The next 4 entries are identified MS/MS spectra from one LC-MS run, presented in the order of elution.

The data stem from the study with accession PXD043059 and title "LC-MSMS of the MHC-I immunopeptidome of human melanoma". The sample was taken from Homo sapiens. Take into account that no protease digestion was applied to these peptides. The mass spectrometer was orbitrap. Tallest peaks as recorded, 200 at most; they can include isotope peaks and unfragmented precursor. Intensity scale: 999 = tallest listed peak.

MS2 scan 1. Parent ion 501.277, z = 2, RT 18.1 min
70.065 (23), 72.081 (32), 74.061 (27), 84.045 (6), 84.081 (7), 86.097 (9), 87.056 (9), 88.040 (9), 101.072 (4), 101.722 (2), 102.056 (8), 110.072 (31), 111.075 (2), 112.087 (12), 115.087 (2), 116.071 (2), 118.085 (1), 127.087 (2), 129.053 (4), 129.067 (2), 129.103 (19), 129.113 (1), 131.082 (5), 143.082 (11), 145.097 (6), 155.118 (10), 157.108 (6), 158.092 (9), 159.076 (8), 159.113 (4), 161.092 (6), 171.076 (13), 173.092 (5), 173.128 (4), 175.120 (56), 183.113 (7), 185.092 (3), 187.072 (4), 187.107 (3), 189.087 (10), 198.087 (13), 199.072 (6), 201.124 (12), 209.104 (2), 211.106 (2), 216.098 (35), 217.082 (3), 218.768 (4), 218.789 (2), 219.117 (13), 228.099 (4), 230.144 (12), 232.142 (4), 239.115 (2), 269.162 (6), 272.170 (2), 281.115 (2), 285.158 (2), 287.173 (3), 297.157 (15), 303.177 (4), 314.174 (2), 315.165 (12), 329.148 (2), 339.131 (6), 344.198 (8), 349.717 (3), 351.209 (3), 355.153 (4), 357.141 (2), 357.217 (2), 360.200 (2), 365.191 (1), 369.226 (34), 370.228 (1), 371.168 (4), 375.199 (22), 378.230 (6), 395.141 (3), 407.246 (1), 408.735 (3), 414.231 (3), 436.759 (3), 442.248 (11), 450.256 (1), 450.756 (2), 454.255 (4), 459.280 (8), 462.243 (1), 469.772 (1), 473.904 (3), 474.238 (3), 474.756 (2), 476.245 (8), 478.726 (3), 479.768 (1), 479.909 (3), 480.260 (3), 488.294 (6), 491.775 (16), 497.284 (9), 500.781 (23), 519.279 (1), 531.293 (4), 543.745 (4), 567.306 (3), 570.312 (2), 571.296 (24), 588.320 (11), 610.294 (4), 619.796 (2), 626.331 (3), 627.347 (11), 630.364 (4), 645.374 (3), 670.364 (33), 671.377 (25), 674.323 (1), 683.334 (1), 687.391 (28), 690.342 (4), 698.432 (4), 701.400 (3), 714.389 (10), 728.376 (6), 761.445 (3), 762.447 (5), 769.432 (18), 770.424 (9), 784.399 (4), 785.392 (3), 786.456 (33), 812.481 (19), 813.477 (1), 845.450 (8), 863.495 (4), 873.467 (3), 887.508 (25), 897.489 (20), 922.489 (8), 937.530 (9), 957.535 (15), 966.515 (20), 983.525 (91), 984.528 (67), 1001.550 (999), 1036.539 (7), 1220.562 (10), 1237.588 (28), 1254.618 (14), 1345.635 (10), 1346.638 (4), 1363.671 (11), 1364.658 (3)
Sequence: NTVVEARGR, probability 99%
Calculated mass: 1000.5414 Da; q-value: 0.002; From protein: Septin-4 (SEPTIN4, O43236)
Peak identities:
72.081 imm V
74.061 imm T
84.045 imm E-18
87.056 a1
102.056 imm E
112.087 imm R-17
129.113 imm R
157.108 y1-18
158.092 y1-17
175.120 y1
198.087 b2-18
199.072 b2-17
216.098 b2
230.144 y4(2+)
232.142 y2
287.173 a3
297.157 b3-18
315.165 b3
344.198 y6(2+)
370.228 y3-18
414.231 b4
442.248 y4-17
459.280 y4
570.312 y5-18
571.296 y5-17
588.320 y5
670.364 y6-17
687.391 y6
769.432 y7-17
770.424 b7
786.456 y7
887.508 y8
1001.550 precursor

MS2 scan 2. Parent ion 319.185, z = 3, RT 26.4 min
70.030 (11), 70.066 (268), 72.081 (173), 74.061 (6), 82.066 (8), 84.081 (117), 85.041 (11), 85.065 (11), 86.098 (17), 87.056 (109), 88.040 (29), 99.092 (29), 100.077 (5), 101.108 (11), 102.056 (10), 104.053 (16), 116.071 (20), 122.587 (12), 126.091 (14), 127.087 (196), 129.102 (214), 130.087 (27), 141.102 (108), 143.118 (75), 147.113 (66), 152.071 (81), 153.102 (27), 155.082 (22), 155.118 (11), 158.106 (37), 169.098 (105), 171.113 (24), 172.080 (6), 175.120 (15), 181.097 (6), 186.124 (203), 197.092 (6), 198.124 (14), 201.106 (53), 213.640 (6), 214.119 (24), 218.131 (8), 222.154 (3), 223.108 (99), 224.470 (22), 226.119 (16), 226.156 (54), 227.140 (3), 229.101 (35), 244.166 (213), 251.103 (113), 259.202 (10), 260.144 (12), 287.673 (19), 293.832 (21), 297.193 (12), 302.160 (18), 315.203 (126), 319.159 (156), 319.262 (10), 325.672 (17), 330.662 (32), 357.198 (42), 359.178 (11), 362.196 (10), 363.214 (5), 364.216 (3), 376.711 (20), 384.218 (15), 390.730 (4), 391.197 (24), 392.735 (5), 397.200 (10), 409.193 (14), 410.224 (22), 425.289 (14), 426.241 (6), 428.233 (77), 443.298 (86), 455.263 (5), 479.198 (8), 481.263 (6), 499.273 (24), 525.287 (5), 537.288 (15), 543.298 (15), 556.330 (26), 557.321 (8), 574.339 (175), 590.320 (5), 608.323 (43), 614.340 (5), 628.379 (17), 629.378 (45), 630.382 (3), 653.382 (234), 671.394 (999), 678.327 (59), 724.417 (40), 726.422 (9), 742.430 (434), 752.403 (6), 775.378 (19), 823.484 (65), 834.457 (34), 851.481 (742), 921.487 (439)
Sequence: NVAPMKAPK, probability 99%
Calculated mass: 954.5321 Da; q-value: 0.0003; From protein: Cell cycle regulator of non-homologous end joining (CYREN, Q9BWK5)
Peak identities:
70.066 imm P
72.081 imm V
74.061 y1(2+)
84.081 imm K-17
87.056 a1
101.108 imm K
104.053 imm M
122.587 y2(2+)
129.102 y1-18
130.087 y1-17
141.102 internal-AP-28
143.118 internal-VA-28
147.113 y1
158.106 y3(2+)
169.098 internal-AP
171.113 internal-VA
186.124 a2
197.092 b2-17
201.106 internal-PM-28
213.640 y4-17(2+)
214.119 b2
222.154 y4(2+)
224.470 y6(3+)
226.156 y2-18
227.140 y2-17
229.101 internal-PM
244.166 y2
260.144 internal-MK
287.673 y5(2+)
297.193 y3-18
315.203 y3
357.198 internal-PMK
425.289 y4-18
428.233 internal-APMK
443.298 y4
525.287 internal-PMKAP
557.321 y5-17
574.339 y5
671.394 y6
742.430 y7

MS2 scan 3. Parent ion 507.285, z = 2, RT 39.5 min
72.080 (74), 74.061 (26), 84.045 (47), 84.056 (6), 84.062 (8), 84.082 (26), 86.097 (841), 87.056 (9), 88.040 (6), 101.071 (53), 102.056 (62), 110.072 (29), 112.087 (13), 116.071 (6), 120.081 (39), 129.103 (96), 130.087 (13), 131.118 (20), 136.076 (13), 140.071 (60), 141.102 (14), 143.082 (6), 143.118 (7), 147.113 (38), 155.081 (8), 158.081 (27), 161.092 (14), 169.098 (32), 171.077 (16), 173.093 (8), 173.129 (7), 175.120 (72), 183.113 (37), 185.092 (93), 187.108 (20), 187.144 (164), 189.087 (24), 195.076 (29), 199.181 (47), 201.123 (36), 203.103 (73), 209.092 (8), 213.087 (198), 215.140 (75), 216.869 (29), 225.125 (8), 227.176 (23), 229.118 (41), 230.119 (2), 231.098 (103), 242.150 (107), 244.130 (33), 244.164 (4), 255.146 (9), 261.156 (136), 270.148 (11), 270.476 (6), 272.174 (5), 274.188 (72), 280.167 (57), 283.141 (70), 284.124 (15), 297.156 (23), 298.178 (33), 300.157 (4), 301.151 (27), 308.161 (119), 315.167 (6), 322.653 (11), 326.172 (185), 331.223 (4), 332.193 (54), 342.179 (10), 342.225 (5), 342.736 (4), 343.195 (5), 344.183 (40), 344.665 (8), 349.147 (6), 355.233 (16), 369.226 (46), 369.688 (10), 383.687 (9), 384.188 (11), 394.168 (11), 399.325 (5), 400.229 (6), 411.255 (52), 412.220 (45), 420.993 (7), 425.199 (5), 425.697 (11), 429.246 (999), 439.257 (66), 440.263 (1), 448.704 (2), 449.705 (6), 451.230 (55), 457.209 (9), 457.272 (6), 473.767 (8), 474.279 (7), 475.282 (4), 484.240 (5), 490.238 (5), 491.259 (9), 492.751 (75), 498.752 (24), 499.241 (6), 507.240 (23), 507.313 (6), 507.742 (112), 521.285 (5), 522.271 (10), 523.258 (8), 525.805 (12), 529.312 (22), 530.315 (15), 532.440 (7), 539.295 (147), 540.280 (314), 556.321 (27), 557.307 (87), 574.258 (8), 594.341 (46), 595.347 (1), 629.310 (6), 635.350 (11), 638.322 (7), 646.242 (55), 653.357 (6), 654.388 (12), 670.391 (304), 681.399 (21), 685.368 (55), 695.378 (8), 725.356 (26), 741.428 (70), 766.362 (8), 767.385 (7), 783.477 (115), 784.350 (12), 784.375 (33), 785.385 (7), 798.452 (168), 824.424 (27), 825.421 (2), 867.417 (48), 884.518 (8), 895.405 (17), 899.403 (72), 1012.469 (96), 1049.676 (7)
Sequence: ETILQPANK, probability 99%
Calculated mass: 1012.5553 Da; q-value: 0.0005; From protein: Glycogenin-2 (GYG2, O15488)
Peak identities:
74.061 imm T
84.045 imm E-18
84.082 imm K-17
86.097 imm L/I
87.056 imm N
101.071 imm Q
102.056 a1
129.103 y1-18
130.087 y1-17
141.102 internal-PA-28
147.113 y1
169.098 internal-PA
187.144 internal-TI-28
199.181 internal-IL-28
203.103 a2
213.087 b2-18
215.140 internal-TI
227.176 internal-IL
231.098 b2
242.150 internal-LQ
244.130 y2-17
261.156 y2
283.141 internal-PAN
297.156 internal-QPA
315.167 y3-17
326.172 b3-18
332.193 y3
344.183 b3
355.233 internal-ILQ
412.220 y4-17
429.246 y4
439.257 b4-18
440.263 b4-18 isotope
457.272 b4
540.280 y5-17
557.307 y5
653.357 y6-17
670.391 y6
783.477 y7
884.518 y8

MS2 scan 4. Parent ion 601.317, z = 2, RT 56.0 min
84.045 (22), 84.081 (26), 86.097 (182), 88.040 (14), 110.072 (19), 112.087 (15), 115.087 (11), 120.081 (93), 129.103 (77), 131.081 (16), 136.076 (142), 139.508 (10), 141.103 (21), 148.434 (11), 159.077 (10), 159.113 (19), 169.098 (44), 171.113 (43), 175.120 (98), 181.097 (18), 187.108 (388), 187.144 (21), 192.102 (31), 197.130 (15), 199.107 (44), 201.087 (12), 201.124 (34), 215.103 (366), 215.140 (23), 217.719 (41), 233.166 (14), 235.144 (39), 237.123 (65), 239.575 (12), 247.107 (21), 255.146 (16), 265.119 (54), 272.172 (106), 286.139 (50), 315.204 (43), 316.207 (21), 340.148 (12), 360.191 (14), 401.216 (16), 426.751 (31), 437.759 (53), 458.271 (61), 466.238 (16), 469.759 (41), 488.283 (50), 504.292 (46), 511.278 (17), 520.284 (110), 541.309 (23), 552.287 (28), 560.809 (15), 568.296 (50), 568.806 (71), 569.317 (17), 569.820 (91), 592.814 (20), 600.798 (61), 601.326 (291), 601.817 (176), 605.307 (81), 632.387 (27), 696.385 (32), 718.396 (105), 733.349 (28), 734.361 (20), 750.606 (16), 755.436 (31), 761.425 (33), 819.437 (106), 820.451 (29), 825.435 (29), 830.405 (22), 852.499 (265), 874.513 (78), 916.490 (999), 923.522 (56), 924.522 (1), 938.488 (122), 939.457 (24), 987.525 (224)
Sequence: DVAPTLM[Oxidation]SVPR, probability 99%
Calculated mass: 1200.6173 Da; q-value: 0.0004; From protein: Cadherin-1 (CDH1, P12830)
Peak identities:
86.097 imm L/I
88.040 a1
112.087 imm R-17
141.103 internal-AP-28
169.098 internal-AP
171.113 internal-VA
175.120 y1
181.097 internal-PT-18
187.108 a2
187.144 internal-TL-28
197.130 internal-VP
199.107 internal-PT
215.103 b2
215.140 internal-TL
255.146 y2-17
272.172 y2
286.139 b3
401.216 y7-18(2+)
458.271 y4
541.309 y5-64
569.317 precursor-64(2+)
605.307 y5
718.396 y6
755.436 y7-64
819.437 y7
852.499 y8-64
916.490 y8
987.525 y9